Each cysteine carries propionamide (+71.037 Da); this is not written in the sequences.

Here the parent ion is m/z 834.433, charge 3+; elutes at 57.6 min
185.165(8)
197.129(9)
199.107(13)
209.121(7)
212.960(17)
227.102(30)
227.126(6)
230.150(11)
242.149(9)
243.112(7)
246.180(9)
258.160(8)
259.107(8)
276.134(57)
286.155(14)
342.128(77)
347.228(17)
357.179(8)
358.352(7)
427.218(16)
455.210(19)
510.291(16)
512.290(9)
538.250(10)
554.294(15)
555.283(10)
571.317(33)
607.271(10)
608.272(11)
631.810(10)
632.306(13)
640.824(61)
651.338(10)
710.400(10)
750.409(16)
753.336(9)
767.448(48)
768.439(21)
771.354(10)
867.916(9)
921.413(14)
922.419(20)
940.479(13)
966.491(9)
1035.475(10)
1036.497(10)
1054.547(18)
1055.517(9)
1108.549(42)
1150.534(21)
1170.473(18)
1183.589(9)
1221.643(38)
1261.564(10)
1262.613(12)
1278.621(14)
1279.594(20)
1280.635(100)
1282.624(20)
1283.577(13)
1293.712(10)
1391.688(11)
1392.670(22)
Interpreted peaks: y2 +KV (246.180) | y3 +T (347.228) | y4 +Y (510.291) | y6 +TV (710.400) | y9 +NTE (1054.547) | y10 +E (1183.589) | y11 +P (1280.635) | y11(2+) (640.824) | y15(2+) (867.916) | b5 (571.317) | b7 +PV (767.448) | b10 +PED (1108.549) | b11 +I (1221.643) | y11-18 (1262.613) | y11-18(2+) (631.810) | y11-17(2+) (632.306) | b2-17 (199.107) | b5-17 (554.294) | b6-17 (651.338) | b7-17 (750.409) | int(PV) (197.129) | int(PE) (227.102) | int(TK) (230.150) | int(QL) (242.149) | int(PED) (342.128) | int(PEDI) (455.210) | int(PVPED) (538.250)
Assignment: SKNQLPVPEDIPENTETVYTKV - 90%
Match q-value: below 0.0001
From protein: Solute carrier family 23 member 1 (SLC23A1, A0AAA9TVF2)

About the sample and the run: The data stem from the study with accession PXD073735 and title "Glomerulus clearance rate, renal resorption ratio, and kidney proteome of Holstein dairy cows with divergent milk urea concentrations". Sampled organism(s): Bos taurus. Sample details: strain: German Holstein; material: kidney cortex and medulla; medium: total mixed ration, 15% crude protein. Digestion enzyme: trypsin. The data come from Q Exactive HF.